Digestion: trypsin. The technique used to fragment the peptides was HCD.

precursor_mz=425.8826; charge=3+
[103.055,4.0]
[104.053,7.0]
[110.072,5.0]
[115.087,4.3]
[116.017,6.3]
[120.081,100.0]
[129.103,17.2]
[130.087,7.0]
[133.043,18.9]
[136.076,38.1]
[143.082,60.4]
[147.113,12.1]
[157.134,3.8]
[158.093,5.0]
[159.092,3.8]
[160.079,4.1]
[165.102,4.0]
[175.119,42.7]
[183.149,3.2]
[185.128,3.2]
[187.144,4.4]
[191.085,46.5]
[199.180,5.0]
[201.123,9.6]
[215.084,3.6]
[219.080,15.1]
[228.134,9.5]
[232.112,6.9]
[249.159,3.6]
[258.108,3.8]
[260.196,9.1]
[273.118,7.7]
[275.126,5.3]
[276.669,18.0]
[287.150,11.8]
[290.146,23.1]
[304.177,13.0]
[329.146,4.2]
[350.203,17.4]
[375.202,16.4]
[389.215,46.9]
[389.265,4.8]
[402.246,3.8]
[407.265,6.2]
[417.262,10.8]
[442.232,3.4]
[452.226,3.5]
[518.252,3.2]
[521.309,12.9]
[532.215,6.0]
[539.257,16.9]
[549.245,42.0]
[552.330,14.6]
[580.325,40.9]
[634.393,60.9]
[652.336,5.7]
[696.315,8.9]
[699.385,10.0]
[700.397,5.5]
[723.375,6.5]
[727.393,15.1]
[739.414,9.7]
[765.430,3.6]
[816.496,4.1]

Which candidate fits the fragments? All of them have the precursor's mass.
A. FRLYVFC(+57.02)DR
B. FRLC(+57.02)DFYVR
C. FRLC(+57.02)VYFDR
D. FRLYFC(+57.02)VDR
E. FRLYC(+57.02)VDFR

Choice D (FRLYFC(+57.02)VDR).

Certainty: very high, 99%
Annotation: 120.081 imm(F) | 133.043 imm(C(cam)) | 136.076 imm(Y) | 158.093 y(1)-NH3 | 175.119 y(1) | 273.118 y(2)-NH3 | 275.126 y(4)(2+) | 287.150 b(2)-NH3 | 290.146 y(2) | 304.177 b(2) | 389.215 y(3) | 389.265 a(3) | 417.262 b(3) | 532.215 y(4)-NH3 | 549.245 y(4) | 552.330 a(4) | 580.325 b(4) | 696.315 y(5) | 727.393 b(5)